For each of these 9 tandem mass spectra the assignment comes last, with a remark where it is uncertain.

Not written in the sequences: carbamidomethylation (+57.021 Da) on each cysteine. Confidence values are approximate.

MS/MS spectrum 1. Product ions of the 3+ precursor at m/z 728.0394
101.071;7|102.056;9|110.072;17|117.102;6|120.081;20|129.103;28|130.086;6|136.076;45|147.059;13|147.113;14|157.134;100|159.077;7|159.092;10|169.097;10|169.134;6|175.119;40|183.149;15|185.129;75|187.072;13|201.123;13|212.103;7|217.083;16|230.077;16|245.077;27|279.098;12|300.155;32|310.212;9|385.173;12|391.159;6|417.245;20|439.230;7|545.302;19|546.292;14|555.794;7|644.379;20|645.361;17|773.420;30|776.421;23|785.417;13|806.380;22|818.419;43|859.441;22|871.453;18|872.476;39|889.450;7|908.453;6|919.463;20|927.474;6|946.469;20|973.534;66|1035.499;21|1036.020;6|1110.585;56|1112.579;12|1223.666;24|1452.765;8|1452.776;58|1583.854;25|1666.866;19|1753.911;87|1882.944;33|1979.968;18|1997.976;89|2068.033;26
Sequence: LADESDVTQLHTVQVELER
Match confidence: 99%
Calculated mass: 2181.0913 Da
Precursor error: +2.3 ppm
Cleavages seen: 15 of 18
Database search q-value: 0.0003
Protein match: PSP1 C-terminal domain-containing protein (Tb10.6k15.0380, Q389Y5)
Organism: Trypanosoma brucei
Neutral mass: 2181.096 Da
Residues whose order the peaks leave open: L1-A2, T8-Q9, L17-E18
Fragment annotation: 101.071 (Q immonium), 102.056 (E immonium), 110.072 (H immonium), 157.134 (a2), 159.077 (internal AD-CO), 175.119 (y1), 185.129 (b2), 187.072 (internal AD), 201.123 (internal VT), 217.083 (internal ES), 245.077 (internal DE), 300.155 (b3), 417.245 (y3), 546.292 (y4), 555.794 (y9++), 645.361 (y5), 773.420 (y6), 776.421 (y13++), 872.476 (y7), 973.534 (y8), 1110.585 (y9), 1223.666 (y10), 1452.776 (y12), 1666.866 (y14), 1753.911 (y15), 1882.944 (y16), 1979.968 (y17-H2O), 1997.976 (y17)

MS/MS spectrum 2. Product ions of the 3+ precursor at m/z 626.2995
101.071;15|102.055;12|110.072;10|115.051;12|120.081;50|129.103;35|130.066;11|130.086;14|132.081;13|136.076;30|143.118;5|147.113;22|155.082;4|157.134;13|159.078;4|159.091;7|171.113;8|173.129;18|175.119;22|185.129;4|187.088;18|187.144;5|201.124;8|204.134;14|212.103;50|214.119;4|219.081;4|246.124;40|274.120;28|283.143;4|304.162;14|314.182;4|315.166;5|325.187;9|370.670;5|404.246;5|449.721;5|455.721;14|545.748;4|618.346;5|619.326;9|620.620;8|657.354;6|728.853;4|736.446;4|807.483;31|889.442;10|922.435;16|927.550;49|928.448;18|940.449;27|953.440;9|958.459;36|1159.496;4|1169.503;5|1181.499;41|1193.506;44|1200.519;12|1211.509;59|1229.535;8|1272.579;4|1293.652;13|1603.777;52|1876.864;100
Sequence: SWFYGYRDDELLQGK
Match confidence: 90%
Calculated mass: 1875.8792 Da
Precursor error: -1.3 ppm
Cleavages seen: 5 of 14
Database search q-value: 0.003
Protein match: Flagellar radial spoke protein-like, putative (Tb03.28C22.890, Q57WA5)
Organism: Trypanosoma brucei
Neutral mass: 1875.877 Da
Residues whose order the peaks leave open: S1-W2, G5-Q13
Fragment annotation: 101.071 (Q immonium), 102.055 (E immonium), 120.081 (F immonium), 129.103 (y1-H2O), 130.086 (y1-NH3), 136.076 (Y immonium), 147.113 (y1), 159.091 (W immonium), 204.134 (y2), 246.124 (a2), 274.120 (b2), 314.182 (y3-H2O), 315.166 (y3-NH3), 620.620 (p-NH3+++), 728.853 (y12++), 1293.652 (y11), 1603.777 (y13)

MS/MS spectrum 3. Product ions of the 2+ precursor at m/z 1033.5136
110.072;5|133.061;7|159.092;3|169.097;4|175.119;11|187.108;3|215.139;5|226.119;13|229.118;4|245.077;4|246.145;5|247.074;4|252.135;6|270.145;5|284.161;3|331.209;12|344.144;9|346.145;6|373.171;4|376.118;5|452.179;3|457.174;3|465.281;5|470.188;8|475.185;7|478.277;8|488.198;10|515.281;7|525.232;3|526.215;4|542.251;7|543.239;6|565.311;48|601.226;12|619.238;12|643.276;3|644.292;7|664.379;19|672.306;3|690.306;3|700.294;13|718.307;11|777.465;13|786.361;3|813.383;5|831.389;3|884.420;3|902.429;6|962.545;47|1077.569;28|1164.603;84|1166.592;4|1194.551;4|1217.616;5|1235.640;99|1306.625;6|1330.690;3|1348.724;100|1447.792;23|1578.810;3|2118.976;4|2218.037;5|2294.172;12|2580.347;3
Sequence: GSVEDMVLASDGQLVSFGVR
Match confidence: 99%
Calculated mass: 2065.0150 Da
Precursor error: -1.1 ppm
Cleavages seen: 14 of 19
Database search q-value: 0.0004
Protein match: Flagellar attachment zone protein 1 conserved domain-containing protein (1F7.250, Q586D0)
Organism: Trypanosoma brucei
Neutral mass: 2065.013 Da
Residues whose order the peaks leave open: G1-E4, G12-Q13, G18-V19
Fragment annotation: 169.097 (internal SV-H2O), 175.119 (y1), 187.108 (internal SV), 226.119 (b3-H2O), 229.118 (internal VE), 245.077 (internal ED), 247.074 (internal DM), 331.209 (y3), 344.144 (internal VED), 346.145 (internal DMV), 373.171 (b4), 376.118 (internal EDM), 470.188 (b5-H2O), 475.185 (internal VEDM), 478.277 (y4), 488.198 (b5), 565.311 (y5), 601.226 (b6-H2O), 619.238 (b6), 664.379 (y6), 700.294 (b7-H2O), 718.307 (b7), 777.465 (y7), 813.383 (b8-H2O), 831.389 (b8), 884.420 (b9-H2O), 902.429 (b9), 962.545 (y9), 1077.569 (y10), 1164.603 (y11), 1217.616 (y12-H2O), 1235.640 (y12), 1348.724 (y13), 1447.792 (y14)

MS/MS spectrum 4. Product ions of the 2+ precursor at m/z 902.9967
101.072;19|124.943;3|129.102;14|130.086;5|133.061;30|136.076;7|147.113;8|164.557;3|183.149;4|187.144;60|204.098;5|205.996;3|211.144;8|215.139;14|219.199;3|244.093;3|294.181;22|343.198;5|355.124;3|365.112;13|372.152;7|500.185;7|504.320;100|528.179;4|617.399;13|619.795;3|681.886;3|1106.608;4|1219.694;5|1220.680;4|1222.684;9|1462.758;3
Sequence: TIQDQLDNLFLPLFK
Match confidence: 99%
Calculated mass: 1803.9771 Da
Precursor error: +1.0 ppm
Cleavages seen: 7 of 14
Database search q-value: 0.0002
Protein match: AMP deaminase (Tb09.211.1320, Q38E23)
Organism: Trypanosoma brucei
Neutral mass: 1803.979 Da
Residues whose order the peaks leave open: T1-I2, D4-Q5, L6-F10, P12-L13
Fragment annotation: 101.072 (Q immonium), 129.102 (y1-H2O), 130.086 (y1-NH3), 147.113 (y1), 183.149 (internal LP-CO), 187.144 (a2), 211.144 (internal LP), 215.139 (b2), 244.093 (internal QD), 294.181 (y2), 343.198 (b3), 372.152 (internal QDQ), 504.320 (y4), 617.399 (y5), 1219.694 (y10)

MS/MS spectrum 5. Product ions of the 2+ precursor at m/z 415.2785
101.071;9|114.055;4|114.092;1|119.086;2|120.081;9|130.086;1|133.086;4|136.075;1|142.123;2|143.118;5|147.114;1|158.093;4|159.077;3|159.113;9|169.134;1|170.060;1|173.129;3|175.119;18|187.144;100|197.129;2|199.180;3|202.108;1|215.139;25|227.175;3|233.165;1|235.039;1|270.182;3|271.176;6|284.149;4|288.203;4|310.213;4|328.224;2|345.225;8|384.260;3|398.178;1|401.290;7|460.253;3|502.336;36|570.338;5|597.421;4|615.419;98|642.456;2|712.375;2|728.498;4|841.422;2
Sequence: TLLTLLR
Match confidence: 99%
Calculated mass: 828.5433 Da
Precursor error: -1.0 ppm
Cleavages seen: 6 of 6
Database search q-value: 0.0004
Protein match: NOT1 (Tb10.70.6450, Q38C90)
Organism: Trypanosoma brucei
Neutral mass: 828.542 Da
Residues whose order the peaks leave open: none
Fragment annotation: 158.093 (y1-NH3), 175.119 (y1), 187.144 (a2), 197.129 (b2-H2O), 199.180 (internal LL-CO), 215.139 (b2), 227.175 (internal LL), 271.176 (y2-NH3), 288.203 (y2), 310.213 (b3-H2O), 328.224 (b3), 384.260 (y3-NH3), 401.290 (y3), 502.336 (y4), 615.419 (y5), 728.498 (y6)

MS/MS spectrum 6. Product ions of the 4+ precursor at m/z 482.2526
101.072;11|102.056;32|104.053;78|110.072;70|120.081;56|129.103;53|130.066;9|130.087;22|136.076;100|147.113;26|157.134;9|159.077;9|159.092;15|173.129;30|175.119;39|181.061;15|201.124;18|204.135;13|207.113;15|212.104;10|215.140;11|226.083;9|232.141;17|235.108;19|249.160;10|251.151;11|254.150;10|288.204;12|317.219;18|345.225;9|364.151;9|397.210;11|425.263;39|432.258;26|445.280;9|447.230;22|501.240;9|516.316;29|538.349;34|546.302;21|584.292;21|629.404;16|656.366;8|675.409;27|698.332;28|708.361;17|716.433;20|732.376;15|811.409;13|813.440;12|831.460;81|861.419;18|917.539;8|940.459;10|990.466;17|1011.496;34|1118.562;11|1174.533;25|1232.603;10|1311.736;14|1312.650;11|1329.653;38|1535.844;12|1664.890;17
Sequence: ENEELHKEIEHLHLR
Match confidence: 99%
Calculated mass: 1924.9755 Da
Precursor error: +3.0 ppm
Cleavages seen: 7 of 14
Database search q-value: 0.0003
Protein match: C2 domain-containing protein (Tb04.29M18.770, Q583I5)
Organism: Trypanosoma brucei
Neutral mass: 1924.981 Da
Residues whose order the peaks leave open: E1-L5, H6-E8, I9-E10
Fragment annotation: 102.056 (a1), 110.072 (H immonium), 175.119 (y1), 226.083 (b2-H2O), 288.204 (y2), 425.263 (y3), 501.240 (b12+++), 538.349 (y4), 656.366 (y10++), 675.409 (y5), 917.539 (y7), 1311.736 (y10), 1535.844 (y12-H2O), 1664.890 (y13-H2O)

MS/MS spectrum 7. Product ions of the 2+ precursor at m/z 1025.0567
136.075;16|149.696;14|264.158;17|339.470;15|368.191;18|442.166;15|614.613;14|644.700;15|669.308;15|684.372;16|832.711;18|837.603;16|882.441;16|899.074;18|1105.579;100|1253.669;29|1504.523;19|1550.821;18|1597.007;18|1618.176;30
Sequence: TAAAALNALFPSDYVQGVLK
Match confidence: 60%
Could also be: other [40%]
Neutral mass: 2048.099 Da
Fragment annotation: 136.075 (Y immonium), 368.191 (b5-H2O), 684.372 (b8), 1105.579 (y10), 1550.821 (y14)

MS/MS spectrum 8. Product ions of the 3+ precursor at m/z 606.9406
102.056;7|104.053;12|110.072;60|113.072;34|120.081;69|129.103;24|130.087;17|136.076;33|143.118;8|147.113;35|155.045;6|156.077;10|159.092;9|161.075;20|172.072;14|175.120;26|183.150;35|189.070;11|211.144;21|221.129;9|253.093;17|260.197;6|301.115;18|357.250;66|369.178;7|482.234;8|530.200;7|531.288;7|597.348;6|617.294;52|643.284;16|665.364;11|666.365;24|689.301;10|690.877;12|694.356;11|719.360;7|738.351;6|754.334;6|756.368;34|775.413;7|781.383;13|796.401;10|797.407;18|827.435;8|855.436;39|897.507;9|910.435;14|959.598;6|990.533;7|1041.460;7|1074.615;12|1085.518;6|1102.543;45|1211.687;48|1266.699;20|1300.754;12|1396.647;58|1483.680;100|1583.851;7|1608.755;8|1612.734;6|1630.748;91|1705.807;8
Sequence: GMFSYMGLSRPQCER
Match confidence: 99%
Calculated mass: 1817.8011 Da
Precursor error: -0.6 ppm
Cleavages seen: 7 of 14
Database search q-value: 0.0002
Protein match: Aspartate aminotransferase (Tb10.70.3710, Q38BN3)
Organism: Trypanosoma brucei
Neutral mass: 1817.800 Da
Residues whose order the peaks leave open: G1-M2, G7-R10, P11-E14
Fragment annotation: 102.056 (E immonium), 104.053 (M immonium), 120.081 (F immonium), 136.076 (Y immonium), 161.075 (a2), 175.120 (y1), 189.070 (b2), 617.294 (y10++), 689.301 (y5), 1085.518 (y9-NH3), 1102.543 (y9), 1396.647 (y11), 1483.680 (y12), 1612.734 (y13-H2O), 1630.748 (y13)

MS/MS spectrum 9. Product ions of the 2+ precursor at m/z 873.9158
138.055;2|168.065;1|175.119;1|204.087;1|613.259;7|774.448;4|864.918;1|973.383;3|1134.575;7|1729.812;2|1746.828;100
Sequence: (pyro)-QRETDGTSDASSLLAGR
Match confidence: 60%
Could also be: other [40%]
Neutral mass: 1745.817 Da
Fragment annotation: 175.119 (y1), 613.259 (b5), 774.448 (y8), 864.918 (p-H2O++), 973.383 (b9), 1134.575 (y12), 1746.828 (p)

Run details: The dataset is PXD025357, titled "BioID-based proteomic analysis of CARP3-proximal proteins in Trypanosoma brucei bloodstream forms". Sample source (organism): Trypanosoma brucei. Proteins were digested with trypsin. Measured on Q Exactive. Note that fragments of known charge are reported as if singly charged.